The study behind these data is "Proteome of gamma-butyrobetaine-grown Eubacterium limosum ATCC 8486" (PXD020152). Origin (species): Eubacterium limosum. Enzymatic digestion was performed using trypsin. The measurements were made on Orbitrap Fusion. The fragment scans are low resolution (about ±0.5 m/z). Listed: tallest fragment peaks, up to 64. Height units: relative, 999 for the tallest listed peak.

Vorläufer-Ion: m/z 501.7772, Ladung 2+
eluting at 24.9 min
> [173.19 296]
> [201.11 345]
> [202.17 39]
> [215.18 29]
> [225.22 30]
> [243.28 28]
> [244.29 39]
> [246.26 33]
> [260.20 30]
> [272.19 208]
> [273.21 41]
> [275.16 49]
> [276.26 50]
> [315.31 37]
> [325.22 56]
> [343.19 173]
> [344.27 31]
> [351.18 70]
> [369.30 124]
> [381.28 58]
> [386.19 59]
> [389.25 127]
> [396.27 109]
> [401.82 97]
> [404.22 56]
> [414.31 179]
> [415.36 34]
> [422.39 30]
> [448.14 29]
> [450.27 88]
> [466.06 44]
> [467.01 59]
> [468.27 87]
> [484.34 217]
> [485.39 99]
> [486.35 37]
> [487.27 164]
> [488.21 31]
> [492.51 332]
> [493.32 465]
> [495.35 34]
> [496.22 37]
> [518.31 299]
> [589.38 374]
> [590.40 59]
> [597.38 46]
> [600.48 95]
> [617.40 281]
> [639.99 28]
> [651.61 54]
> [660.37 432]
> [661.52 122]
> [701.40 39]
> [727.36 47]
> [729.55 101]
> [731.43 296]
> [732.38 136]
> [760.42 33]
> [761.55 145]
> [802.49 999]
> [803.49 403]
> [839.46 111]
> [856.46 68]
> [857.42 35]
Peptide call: SLAAAAELEK
Probability correct: 0.99
PTMs: none
Formula: C43H75N11O16
Explained intensity: 64%
Backbone bonds with an ion: 8 of 9
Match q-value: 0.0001
Protein match: Glucose-1-phosphate thymidylyltransferase (rfbA, A0AAC9QTH1)
Position in protein: 119-128
Taxon: Eubacterium limosum
Residues whose order the peaks leave open: S1-L2
Peak labels:
173.19 → a_2
201.11 → b_2
244.29 → a_3
272.19 → b_3
276.26 → y_2
315.31 → a_4
325.22 → b_4-H2O
343.19 → b_4
389.25 → y_3
396.27 → b_5-H2O
401.82 → y_8^2+
414.31 → b_5
415.36 → b_5 isotope
492.51 → p-H2O^2+
518.31 → y_4
589.38 → y_5
590.40 → y_5 isotope
660.37 → y_6
661.52 → y_6 isotope
727.36 → b_8
731.43 → y_7
732.38 → y_7 isotope
802.49 → y_8
803.49 → y_8 isotope
856.46 → b_9
857.42 → b_9 isotope